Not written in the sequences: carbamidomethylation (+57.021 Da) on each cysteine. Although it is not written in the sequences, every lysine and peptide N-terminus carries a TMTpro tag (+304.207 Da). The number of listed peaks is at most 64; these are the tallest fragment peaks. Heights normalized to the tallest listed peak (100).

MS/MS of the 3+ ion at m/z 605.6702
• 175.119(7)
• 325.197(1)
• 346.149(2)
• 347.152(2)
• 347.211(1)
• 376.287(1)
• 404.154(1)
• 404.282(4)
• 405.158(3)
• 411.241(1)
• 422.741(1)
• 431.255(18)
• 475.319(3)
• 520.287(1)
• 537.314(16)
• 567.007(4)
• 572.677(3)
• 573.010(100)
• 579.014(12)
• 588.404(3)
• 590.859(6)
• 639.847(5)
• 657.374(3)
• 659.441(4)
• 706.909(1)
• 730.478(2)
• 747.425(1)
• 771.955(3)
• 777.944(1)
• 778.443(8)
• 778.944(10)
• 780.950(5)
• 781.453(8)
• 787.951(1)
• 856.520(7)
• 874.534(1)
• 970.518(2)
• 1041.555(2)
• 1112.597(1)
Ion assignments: 175.12 is y1 | 537.31 is y5 | 347.21 is y6^2 | 431.26 is y8^2 | 404.28 is b1 | 475.32 is b2 | 588.40 is b3 | 659.44 is b4 | 730.48 is b5 | 639.85 is b10^2 | 325.20 is y3-H2O | 520.29 is y5-NH3 | 747.43 is y7-NH3 | 422.74 is y8-NH3^2 | 657.37 is y14-H3PO4^2 | 856.52 is b7-H3PO4 | 590.86 is b10-H3PO4^2 | 771.96 is b14-H3PO4^2 | 376.29 is a1 | 573.01 is parent-H3PO4^3
Candidate peptides:
1) VALAAGS[Phospho]PARPPPAR (prob. 99%)
Modifications: phosphorylation on S7
Precursor mass error: -0.0 ppm
Share of listed intensity explained: 73%
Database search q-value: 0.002
Protein match: Apical junction component 1 homolog (AJM1, C9J069)
Position in protein: 850-864
Species: Homo sapiens
Observed mass: 1813.989 Da
Order not shown by the fragments: G6-S7, P8-A9, P11-A14

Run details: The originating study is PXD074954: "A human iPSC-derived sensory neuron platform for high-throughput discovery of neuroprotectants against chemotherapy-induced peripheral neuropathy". Species of origin: Homo sapiens. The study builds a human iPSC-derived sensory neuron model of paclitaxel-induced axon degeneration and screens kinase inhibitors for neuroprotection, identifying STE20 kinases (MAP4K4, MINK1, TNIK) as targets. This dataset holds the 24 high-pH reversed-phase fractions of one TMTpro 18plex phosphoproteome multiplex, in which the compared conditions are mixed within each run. Sample conditions: run type: fraction series; extract: Fe-NTA phosphopeptide enrichment; fraction: 13. Digestion was done with trypsin. MS/MS on Orbitrap Ascend, fragmentation by HCD.